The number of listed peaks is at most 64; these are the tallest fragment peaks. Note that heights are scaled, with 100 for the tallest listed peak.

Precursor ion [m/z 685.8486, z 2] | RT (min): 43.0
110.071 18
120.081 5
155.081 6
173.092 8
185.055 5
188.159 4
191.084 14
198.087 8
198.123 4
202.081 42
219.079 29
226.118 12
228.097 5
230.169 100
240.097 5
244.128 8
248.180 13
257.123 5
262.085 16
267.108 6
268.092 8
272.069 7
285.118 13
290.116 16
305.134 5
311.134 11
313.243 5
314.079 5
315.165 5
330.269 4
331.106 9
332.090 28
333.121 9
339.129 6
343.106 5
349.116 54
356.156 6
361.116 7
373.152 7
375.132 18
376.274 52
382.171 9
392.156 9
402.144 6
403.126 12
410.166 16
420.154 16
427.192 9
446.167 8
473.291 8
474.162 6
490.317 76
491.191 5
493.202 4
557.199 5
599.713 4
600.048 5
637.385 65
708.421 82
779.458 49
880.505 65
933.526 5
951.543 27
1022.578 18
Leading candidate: SNM(+15.99)AATAAFNK(+229.16) (0.99)
Mods: oxidation on M3 and a TMT 6/10/11-plex tag on K11; Formula: C55[13C]4H96N15[15N]O19S; Calculated mass: 1369.6863 Da; Intensity explained: 81%
Peaks accounted for:
mz,ion
120.081,immonium F
155.081,AT-H2O internal
173.092,AT internal
185.055,b2-NH3+
191.084,M(+15.99)A-CO internal
202.081,b2+
219.079,M(+15.99)A internal
226.118,AAT-H2O internal
230.169,tag ion
244.128,AAT internal
262.085,NM(+15.99) internal
285.118,b3-CH4SO+
290.116,M(+15.99)AA internal
315.165,AATA internal
331.106,b3-H2O+
332.090,b3-NH3+
333.121,NM(+15.99)A internal
349.116,b3+
356.156,b4-CH4SO+
376.274,y1+
392.156,a4+
402.144,b4-H2O+
403.126,b4-NH3+
420.154,b4+
427.192,b5-CH4SO+
473.291,y2-NH3+
474.162,b5-NH3+
490.317,y2+
491.191,b5+
637.385,y3+
708.421,y4+
779.458,y5+
880.505,y6+
933.526,y7-H2O+
951.543,y7+
1022.578,y8+

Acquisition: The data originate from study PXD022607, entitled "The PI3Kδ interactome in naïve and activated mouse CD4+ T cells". Species: Mus musculus. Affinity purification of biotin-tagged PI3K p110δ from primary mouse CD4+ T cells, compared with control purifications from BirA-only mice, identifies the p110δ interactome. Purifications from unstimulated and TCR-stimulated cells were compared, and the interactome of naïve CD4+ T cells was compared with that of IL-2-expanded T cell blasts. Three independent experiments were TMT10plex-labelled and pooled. The sample: material: CD4+ T cell blasts; extract: streptavidin affinity purification; mixed: p110δ-AviTag vs control pull-down, unstimulated vs TCR-stimulated. Digestion enzyme: trypsin. Instrument used: Q Exactive Plus. Fragmentation used: HCD.